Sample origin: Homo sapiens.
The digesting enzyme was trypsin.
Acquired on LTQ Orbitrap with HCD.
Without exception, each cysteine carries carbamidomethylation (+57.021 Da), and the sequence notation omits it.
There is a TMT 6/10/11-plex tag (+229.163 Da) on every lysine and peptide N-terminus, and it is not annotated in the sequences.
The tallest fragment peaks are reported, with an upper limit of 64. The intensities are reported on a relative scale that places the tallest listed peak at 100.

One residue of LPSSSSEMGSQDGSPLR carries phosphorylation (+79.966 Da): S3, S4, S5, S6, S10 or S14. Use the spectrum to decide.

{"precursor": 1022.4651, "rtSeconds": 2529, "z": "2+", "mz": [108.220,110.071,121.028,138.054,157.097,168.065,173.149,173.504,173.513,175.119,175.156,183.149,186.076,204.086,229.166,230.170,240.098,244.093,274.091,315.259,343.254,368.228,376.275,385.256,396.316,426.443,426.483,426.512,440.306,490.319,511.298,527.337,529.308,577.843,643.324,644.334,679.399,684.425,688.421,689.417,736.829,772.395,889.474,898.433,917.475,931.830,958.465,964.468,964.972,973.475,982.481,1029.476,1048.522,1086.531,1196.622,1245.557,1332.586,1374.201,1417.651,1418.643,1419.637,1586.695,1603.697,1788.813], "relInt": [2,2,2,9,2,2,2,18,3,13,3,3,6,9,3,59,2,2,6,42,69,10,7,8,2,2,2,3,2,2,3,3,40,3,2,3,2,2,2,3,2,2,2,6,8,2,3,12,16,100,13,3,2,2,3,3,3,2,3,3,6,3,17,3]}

The modification is placed on S10, which gives LPSSSSEMGS(ph)QDGSPLR. Looking at b7+ at 917.475 and b8+ at 1048.522, the match is with S10, not with S6. Fits S10, not S14: y5+ at 529.308, y6+ at 644.334 and y7+ at 772.395. Ion(s) b7+ at 917.475 and b8+ at 1048.522: match for S10, no match for S5.

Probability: 99%
Ions assigned:
| m/z | ion |
|---|---|
| 175.12 | y1+ |
| 230.17 | whole tag |
| 244.09 | int. QD |
| 315.26 | a1+ |
| 343.25 | b1+ |
| 368.23 | y3-NH3+ |
| 385.26 | y3+ |
| 440.31 | b2+ |
| 511.30 | y5-H2O+ |
| 527.34 | b3+ |
| 529.31 | y5+ |
| 644.33 | y6+ |
| 772.40 | y7+ |
| 898.43 | y9-H3PO4+ |
| 917.48 | b7+ |
| 973.48 | parent-H3PO4++ |
| 1029.48 | y10-H3PO4+ |
| 1048.52 | b8+ |
| 1245.56 | y12-H3PO4+ |
| 1332.59 | y13-H3PO4+ |
| 1417.65 | b12-H3PO4+ |
| 1418.64 | b12-H3PO4+ M+1 |
| 1603.70 | y16-H3PO4+ |